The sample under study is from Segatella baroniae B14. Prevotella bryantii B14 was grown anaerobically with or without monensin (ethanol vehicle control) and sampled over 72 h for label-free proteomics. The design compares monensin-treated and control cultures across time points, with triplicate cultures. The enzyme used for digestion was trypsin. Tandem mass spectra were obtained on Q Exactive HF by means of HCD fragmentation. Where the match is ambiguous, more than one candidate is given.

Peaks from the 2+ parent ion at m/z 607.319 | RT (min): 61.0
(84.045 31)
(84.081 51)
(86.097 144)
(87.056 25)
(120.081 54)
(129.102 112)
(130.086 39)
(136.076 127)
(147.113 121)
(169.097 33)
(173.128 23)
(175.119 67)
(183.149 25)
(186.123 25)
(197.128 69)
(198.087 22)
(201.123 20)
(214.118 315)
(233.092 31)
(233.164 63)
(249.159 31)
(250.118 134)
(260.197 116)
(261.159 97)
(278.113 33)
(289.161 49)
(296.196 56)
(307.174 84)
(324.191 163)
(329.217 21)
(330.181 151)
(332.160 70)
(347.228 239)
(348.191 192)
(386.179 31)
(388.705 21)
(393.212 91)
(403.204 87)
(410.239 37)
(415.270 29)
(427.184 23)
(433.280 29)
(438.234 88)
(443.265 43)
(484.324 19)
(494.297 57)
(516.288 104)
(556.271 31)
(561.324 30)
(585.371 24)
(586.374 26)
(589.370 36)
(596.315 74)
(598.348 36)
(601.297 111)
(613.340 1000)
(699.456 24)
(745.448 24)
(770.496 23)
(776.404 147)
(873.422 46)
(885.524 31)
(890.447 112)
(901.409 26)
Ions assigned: y1 +R at 175.12; y2 +N at 289.16; y3 +N at 403.20; y4 +L at 516.29; y5 +P at 613.34; y5++ at 307.17; y6 +Y at 776.40; y6++ at 388.71; y7 +N at 890.45; b3 +(pyro)-QIV at 324.19; b4 +N at 438.23; b5 +Y at 601.30; y3-NH3 at 386.18; y5-NH3 at 596.32; y7-NH3 at 873.42; a1 at 84.05; a2 at 197.13; a3 at 296.20; a4 at 410.24; internal-VN-CO at 186.12; internal-VN at 214.12; internal-NY-CO at 250.12; internal-NY at 278.11; immonium L/I at 86.10; immonium N at 87.06; immonium Y at 136.08
Candidates:
1) (pyro)-QIVNYPLNNR (prob. 0.99)
Molecular formula: C54H84N16O16
Bond coverage: 7 of 9
Precursor neutral mass: 1212.623 Da
Order taken from the database: Q1-V3